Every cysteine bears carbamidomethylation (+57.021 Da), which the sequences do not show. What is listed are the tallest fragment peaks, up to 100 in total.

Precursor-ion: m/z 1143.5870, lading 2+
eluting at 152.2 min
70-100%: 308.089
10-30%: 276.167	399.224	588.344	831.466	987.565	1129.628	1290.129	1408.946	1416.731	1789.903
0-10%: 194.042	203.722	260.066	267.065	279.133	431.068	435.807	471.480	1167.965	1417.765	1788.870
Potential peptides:
- AVVEVNEEGTEAAGVSGVVVNTR 90%
Modifications: none; Molecular formula: C95H160N28O37; Calculated monoisotopic mass: 2285.1499 Da; Intensity explained: 40%; Backbone bonds with an ion: 8 of 22; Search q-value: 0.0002; Neutral mass: 2285.159 Da; Stretches of unproven order: A1-E4, N6-E8, G9-E11, G14-V15, S16-V18, V19-N21, T22-R23
Ions assigned:
ion	m/z
y2+	276.167
b4+	399.224
y5+	588.344
y8+	831.466
y10+	987.565
y12+	1129.628
y15+	1416.731
y18+	1788.870

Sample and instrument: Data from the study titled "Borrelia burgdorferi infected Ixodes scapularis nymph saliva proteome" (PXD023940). Experimental condition: organism: Ixodes scapularis; material: saliva. The peptides result from digestion with trypsin. The instrument in this experiment was Q Exactive.